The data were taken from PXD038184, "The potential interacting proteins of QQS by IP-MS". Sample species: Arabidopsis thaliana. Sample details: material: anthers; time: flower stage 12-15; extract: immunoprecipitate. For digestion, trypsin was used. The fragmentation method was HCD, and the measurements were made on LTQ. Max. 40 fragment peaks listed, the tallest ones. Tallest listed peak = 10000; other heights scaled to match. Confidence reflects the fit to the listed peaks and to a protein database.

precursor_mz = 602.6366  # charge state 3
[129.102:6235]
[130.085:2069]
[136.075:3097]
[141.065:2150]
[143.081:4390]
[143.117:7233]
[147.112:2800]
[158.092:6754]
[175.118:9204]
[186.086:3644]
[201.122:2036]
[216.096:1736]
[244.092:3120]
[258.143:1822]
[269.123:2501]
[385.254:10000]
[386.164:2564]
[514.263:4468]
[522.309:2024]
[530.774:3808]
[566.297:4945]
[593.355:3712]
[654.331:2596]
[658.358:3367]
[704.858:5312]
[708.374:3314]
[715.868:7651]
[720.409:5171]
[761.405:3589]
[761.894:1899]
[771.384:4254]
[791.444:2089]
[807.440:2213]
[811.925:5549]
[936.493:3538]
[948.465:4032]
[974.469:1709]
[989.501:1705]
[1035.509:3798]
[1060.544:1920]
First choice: no reliable match